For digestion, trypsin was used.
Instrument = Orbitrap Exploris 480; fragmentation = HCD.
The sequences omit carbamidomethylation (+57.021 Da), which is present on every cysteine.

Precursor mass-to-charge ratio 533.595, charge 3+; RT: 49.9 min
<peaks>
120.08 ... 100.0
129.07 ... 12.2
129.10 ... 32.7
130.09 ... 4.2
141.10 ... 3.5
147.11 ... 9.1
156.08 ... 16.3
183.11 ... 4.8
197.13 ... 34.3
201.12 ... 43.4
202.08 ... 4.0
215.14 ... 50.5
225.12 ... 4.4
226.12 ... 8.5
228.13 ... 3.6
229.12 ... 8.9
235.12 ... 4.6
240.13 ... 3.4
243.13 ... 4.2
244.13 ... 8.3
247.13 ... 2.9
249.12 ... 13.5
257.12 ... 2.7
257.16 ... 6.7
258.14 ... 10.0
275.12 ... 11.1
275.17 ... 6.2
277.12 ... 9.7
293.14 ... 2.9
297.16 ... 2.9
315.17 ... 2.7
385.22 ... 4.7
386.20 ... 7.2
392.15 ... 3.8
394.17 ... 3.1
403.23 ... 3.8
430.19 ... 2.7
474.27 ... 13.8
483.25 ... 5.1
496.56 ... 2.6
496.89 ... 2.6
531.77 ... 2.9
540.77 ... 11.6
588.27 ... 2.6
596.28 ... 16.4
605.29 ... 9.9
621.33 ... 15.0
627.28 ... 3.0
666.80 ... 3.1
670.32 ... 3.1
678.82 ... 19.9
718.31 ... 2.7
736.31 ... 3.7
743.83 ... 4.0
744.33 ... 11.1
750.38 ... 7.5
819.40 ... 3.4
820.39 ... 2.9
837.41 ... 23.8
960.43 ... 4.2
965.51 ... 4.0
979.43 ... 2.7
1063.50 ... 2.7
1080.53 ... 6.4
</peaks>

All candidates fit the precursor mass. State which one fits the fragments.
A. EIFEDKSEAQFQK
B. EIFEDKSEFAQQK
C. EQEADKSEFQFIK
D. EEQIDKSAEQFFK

The peptide is EIFEDKSEFAQQK (B). How many b and y ions match? 12 for A, 14 for B, 1 for C and 1 for D.

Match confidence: high
Peaks accounted for: 147.11 = y1, 275.17 = y2, 403.23 = y3, 474.27 = y4, 621.33 = y5, 750.38 = y6, 837.41 = y7, 965.51 = y8, 483.25 = y8^2, 1080.53 = y9, 540.77 = y9^2, 605.29 = y10^2, 678.82 = y11^2, 243.13 = b2, 129.10 = y1-H2O, 130.09 = y1-NH3, 257.16 = y2-H2O, 258.14 = y2-NH3, 385.22 = y3-H2O, 386.20 = y3-NH3, 819.40 = y7-H2O, 820.39 = y7-NH3, 1063.50 = y9-NH3, 531.77 = y9-H2O^2, 596.28 = y10-H2O^2, 670.32 = y11-NH3^2, 225.12 = b2-H2O, 960.43 = b8-H2O, 215.14 = a2, 244.13 = int. DK, 249.12 = int. FE-CO, 257.12 = int. QQ, 277.12 = int. FE, 392.15 = int. FED, 120.08 = Imm-F